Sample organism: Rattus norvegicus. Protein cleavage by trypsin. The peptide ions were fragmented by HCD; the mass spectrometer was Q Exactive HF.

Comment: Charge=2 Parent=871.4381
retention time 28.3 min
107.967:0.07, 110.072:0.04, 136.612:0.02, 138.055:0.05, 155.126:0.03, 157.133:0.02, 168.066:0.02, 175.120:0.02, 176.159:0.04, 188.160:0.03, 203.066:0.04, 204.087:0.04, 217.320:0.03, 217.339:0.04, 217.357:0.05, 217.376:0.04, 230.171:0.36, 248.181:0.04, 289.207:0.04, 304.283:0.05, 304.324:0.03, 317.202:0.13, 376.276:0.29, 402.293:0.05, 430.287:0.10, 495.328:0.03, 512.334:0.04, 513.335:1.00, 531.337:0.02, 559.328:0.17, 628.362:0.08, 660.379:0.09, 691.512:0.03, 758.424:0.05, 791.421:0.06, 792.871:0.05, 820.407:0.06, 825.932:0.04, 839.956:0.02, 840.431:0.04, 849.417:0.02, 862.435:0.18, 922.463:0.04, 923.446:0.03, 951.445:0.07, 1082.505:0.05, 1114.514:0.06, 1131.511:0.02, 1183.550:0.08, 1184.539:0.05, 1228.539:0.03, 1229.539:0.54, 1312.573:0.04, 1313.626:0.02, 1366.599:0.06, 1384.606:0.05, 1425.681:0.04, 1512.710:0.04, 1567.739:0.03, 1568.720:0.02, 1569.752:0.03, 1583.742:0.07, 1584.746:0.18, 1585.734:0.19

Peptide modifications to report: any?
Yes. To report: a TMT 6/10/11-plex tag on the N-terminus, carbamidomethylation on C5 and a TMT 6/10/11-plex tag on K10.

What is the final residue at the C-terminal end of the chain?
K, lysine.

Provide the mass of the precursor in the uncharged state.
A neutral mass of 1740.862 Da follows from (m/z − 1.00728) × 2.

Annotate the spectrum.
376.276: y1 +K[TMT6plex]
513.335: y2 +H
628.362: y3 +D
791.421: y4 +Y
922.463: y5 +M
1082.505: y6 +C[Carbamidomethyl]
1183.550: y7 +T
1312.573: y8 +E
1425.681: y9 +L
317.202: b1 +[TMT6plex]-S
430.287: b2 +L
559.328: b3 +E
660.379: b4 +T
820.407: b5 +C[Carbamidomethyl]
951.445: b6 +M
1114.514: b7 +Y
1229.539: b8 +D
1366.599: b9 +H
495.328: y2-H2O
289.207: a1
402.293: a2
531.337: a3
862.435: precursor-H2O²⁺
110.072: imm H
230.171: intact tag

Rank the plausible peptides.
[TMT6plex]-SLETC[Carbamidomethyl]MYDHK[TMT6plex]
Certainty: 99%

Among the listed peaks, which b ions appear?
b1, b2, b3, b4, b5, b6, b7, b8 and b9.

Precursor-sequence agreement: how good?
m/z (calc) = 871.4363; error = +2.1 ppm.